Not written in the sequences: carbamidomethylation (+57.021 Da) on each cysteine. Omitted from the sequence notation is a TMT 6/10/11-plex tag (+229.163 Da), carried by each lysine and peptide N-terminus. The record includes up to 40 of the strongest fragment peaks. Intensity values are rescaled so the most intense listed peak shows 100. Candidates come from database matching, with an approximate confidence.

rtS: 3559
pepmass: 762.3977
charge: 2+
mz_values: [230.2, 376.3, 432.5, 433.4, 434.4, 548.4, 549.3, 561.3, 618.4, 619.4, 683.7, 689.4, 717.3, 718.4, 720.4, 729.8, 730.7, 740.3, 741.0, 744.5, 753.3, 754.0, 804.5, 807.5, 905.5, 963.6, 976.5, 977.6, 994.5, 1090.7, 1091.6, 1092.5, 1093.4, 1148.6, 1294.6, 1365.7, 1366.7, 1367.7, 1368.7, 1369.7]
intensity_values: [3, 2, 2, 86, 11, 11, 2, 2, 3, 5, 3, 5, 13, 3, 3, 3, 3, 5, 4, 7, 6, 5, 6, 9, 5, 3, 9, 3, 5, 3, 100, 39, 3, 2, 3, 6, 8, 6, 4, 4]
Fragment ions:
| m/z | ion |
|---|---|
| 1091.6 | b10 |
| 433.4 | y2 |
| 1092.5 | b10 13C |
| 717.3 | b6 |
| 548.4 | y3 |
| 434.4 | y2 13C |
| 976.5 | b9 |
| 807.5 | y6 |
| 804.5 | b7 |
| 905.5 | b8 |
| 619.4 | y4 |
| 689.4 | a6 |
| 618.4 | b5 |
| 963.6 | y8 |
| 977.6 | b9 13C |
| 720.4 | y5 |
| 718.4 | b6 13C |
| 549.3 | y3 13C |
| 376.3 | y1 |
| 1148.6 | b11 |
| 561.3 | b4 |
Top candidate: GGGCGVSTAN[Deamidated]GK (99%)
Modifications: deamidation on N10
Chemical formula: C56[13C]8H108N16[15N]2O22S
Monoisotopic mass: 1522.7815 Da
Precursor mass error: -0.5 ppm
Bond coverage: 8 of 11
Taxon: Homo sapiens

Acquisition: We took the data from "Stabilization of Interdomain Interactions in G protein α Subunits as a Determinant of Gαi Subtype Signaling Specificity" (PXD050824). Organism(s): Homo sapiens. Proximity-labeling proteomics compared the interaction partners of the closely related G protein subunits Gαi1 and Gαi2 to explain why Gαi1 engages targets such as PDZ-RhoGEF more strongly. Labeled proteins were digested on bead, multiplexed with TMT 11-plex and fractionated, so each run mixes all conditions. Cleaved with trypsin. Recorded with CID fragmentation (instrument: Orbitrap Fusion). Fragment m/z values are accurate only to about 0.5.